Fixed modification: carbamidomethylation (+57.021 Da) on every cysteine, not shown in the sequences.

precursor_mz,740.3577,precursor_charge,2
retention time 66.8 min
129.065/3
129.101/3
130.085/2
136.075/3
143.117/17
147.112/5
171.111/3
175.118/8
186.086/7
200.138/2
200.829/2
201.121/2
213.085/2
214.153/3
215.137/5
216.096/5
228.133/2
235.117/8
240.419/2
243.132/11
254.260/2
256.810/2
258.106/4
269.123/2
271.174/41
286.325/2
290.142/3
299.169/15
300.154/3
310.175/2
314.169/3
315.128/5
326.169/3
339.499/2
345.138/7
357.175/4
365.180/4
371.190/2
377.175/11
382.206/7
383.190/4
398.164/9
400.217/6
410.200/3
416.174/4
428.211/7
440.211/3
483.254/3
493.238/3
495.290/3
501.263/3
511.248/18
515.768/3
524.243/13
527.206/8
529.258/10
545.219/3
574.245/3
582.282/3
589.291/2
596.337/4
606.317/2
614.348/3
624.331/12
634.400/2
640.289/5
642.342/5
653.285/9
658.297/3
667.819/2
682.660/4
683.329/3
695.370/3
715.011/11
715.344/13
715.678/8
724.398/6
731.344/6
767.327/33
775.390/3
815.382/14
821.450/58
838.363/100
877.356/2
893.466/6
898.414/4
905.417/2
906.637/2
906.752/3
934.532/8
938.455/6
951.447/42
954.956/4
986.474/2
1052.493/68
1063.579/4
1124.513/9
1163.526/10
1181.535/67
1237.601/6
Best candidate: AGGIETIANEFSDR
ID confidence: 99%
Also possible: none
Formula: C62H98N18O24
Precursor mass error: +0.5 ppm
Share of listed intensity explained: 64%
Protein: Heat shock protein 105 kDa (HSPH1, Q92598)
Location: 20-33
Protein's organism: Homo sapiens
Order not fixed by the main ion series: A1-G2
Matched peaks:
- 129.065: b2
- 143.117: internal GI-CO
- 171.111: internal GI
- 175.118: y1
- 186.086: b3
- 215.137: internal TI
- 228.133: internal GGI
- 243.132: internal IE
- 271.174: a4
- 290.142: y2
- 299.169: b4
- 300.154: internal GIE
- 315.128: internal ANE
- 357.175: internal GGIE
- 377.175: y3
- 400.217: a5
- 410.200: b5-H2O
- 428.211: b5
- 501.263: a6
- 511.248: b6-H2O
- 524.243: y4
- 529.258: b6
- 614.348: a7
- 624.331: b7-H2O
- 642.342: b7
- 653.285: y5
- 695.370: b8-H2O
- 731.344: prec-H2O(2+)
- 767.327: y6
- 838.363: y7
- 938.455: b10-H2O
- 951.447: y8
- 1052.493: y9
- 1163.526: y10-H2O
- 1181.535: y10

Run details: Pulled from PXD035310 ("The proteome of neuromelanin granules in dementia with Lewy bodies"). Source organism: Homo sapiens. Exploratory study of the proteome of neuromelanin granules and the surrounding substantia nigra tissue, isolated by laser microdissection from post-mortem brains of dementia with Lewy bodies cases and healthy controls. Global label-free data-dependent proteomics was validated by targeted parallel reaction monitoring. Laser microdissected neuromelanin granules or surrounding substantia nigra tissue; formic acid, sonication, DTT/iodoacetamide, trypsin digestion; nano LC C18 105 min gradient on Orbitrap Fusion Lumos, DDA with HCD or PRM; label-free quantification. Protein cleavage by trypsin. Recorded with HCD fragmentation (instrument: Orbitrap Fusion Lumos).